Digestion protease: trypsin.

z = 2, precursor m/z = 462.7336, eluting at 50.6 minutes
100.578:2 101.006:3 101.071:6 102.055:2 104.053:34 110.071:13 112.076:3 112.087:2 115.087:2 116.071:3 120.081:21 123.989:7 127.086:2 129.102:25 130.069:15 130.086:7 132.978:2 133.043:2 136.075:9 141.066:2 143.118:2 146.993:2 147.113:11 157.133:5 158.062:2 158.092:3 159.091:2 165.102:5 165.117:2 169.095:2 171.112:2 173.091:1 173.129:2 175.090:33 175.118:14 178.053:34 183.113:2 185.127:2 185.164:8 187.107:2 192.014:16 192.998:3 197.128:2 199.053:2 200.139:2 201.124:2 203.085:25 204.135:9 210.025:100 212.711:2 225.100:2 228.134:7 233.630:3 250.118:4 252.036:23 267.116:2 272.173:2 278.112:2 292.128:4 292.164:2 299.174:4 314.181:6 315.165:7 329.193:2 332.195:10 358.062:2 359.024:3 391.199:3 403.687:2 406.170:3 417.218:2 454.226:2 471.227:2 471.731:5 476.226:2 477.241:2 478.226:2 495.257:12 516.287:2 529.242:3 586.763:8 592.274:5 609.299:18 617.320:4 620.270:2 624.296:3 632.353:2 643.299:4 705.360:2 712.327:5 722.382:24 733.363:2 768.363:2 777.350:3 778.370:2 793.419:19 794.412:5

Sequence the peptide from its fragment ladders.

The precursor at m/z 462.7336 with charge 2+ has a neutral mass of 923.453 Da.

y series, C-terminal end first, starting from the mass of water plus a proton (19.018):
y1 147.113: +128.095 = K
y2 204.135: +57.022 = G
y3 332.195: +128.060 = Q
y4 495.257: +163.062 = Y
y5 609.299: +114.042 = N
y6 722.382: +113.083 = L/I
y7 793.419: +71.037 = A
From: last y ion; to: whole peptide (MH+); difference: 131.04 = M

Spectrum assigned to MALNYQGK (calc. 923.453 Da). These steps cannot tell L from I.

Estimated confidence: 0.99
Peak identities: 147.113 -> y1+, 204.135 -> y2+, 332.195 -> y3+, 495.257 -> y4+, 609.299 -> y5+, 722.382 -> y6+, 793.419 -> y7+, 203.085 -> b2+, 129.102 -> y1-H2O+, 130.086 -> y1-NH3+, 187.107 -> y2-NH3+, 314.181 -> y3-H2O+, 315.165 -> y3-NH3+, 478.226 -> y4-NH3+, 592.274 -> y5-NH3+, 705.360 -> y6-NH3+, 175.090 -> a2+, 454.226 -> parent-NH3++, 299.174 -> int ALN, 391.199 -> int LNY, 406.170 -> int NYQ, 101.071 -> imm(Q), 104.053 -> imm(M), 136.075 -> imm(Y)